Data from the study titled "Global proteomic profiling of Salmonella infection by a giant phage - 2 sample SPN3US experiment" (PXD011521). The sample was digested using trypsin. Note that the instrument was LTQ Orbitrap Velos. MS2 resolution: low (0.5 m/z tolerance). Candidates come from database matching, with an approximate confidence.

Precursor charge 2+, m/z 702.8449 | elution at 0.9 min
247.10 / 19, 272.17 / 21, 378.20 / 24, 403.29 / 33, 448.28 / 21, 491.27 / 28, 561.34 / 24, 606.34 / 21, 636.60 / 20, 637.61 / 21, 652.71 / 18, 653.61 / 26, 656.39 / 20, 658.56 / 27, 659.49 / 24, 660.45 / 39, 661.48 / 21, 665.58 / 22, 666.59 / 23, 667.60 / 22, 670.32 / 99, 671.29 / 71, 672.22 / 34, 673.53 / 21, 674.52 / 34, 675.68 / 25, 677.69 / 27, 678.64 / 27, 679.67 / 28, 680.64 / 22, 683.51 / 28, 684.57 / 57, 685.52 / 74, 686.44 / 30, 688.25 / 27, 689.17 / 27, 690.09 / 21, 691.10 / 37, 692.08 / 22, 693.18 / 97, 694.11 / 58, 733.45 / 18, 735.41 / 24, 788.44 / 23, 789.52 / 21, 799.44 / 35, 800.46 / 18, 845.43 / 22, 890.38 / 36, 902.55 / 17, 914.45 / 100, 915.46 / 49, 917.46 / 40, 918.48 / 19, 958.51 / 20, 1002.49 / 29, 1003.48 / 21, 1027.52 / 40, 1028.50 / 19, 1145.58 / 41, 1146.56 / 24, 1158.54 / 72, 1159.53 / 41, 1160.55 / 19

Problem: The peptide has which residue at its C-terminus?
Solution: Arginine, symbol R.

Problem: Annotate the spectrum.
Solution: 403.29: y3, 670.32: y6, 799.44: y7, 914.45: y8, 1027.52: y9, 1158.54: y10, 247.10: b2, 378.20: b3, 491.27: b4, 606.34: b5, 735.41: b6, 1002.49: b9, 272.17: y2-H2O, 800.46: y7 isotope, 915.46: y8 isotope, 1003.48: b9 isotope, 1028.50: y9 isotope, 1159.53: y10 isotope

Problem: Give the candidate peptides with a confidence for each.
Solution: VM[+15.9949]MIDEPAVLDR - 0.98

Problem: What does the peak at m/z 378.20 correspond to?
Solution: Ion: b3. m/z: 378.20. Corresponds to the first 3 residues (VMM), charge 1+.

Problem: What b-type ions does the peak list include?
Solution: b2, b3, b4, b5, b6 and b9.

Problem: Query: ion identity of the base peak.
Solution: That peak, m/z 914.45, is y8: the last 8 residues (DEPAVLDR), charge 1+.